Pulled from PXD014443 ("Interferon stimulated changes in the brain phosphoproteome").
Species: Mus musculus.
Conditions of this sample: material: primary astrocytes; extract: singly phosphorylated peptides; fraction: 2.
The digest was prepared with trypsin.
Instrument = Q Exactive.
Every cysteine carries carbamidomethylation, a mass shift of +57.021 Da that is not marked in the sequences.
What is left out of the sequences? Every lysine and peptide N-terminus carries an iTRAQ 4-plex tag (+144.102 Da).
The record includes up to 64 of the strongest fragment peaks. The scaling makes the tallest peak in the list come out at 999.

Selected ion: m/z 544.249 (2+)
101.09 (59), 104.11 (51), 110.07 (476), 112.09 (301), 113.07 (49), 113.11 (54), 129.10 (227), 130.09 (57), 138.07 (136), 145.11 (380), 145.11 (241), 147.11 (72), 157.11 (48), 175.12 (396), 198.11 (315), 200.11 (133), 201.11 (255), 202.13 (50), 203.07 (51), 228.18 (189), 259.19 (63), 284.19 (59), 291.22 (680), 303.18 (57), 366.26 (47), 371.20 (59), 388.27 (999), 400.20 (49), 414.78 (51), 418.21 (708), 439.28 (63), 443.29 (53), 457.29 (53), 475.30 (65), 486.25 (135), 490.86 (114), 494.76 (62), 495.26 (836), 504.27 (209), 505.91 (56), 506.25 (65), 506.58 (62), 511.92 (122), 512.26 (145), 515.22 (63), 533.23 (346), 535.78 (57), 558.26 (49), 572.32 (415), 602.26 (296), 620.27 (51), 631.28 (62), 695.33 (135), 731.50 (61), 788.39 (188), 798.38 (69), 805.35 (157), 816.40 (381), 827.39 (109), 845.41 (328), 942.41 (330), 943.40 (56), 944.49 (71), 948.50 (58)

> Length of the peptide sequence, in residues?
Its length is 7 residues.

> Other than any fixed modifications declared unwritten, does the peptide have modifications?
Yes. Mods: phosphorylation on S5.

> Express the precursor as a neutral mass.
Subtract 1.00728 from the m/z and multiply the result by 2: 1086.483 Da.

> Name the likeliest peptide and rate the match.
GTDDS(ph)PK
Conf.: very strong

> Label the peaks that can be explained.
  388.27 y2
  495.26 parent-H3PO4++
  418.21 b3
  291.22 y1
  572.32 y4-H3PO4
  145.11 intact tag
  533.23 b4
  602.26 b5-H3PO4
  788.39 y6-H3PO4
  515.22 b4-H2O
  303.18 b2
  457.29 y3-H3PO4
  202.13 b1
  400.20 b3-H2O

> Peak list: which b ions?
b1, b2, b3 and b4.

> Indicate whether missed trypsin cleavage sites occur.
The peptide contains none.

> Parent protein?
Transcription elongation factor A protein-like 3 (Tceal3, Q8R0A5), residues 116 to 122; number of other genes with the same peptide: 2.

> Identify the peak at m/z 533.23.
That peak, m/z 533.23, is b4: the first 4 residues (GTDD), charge 1+.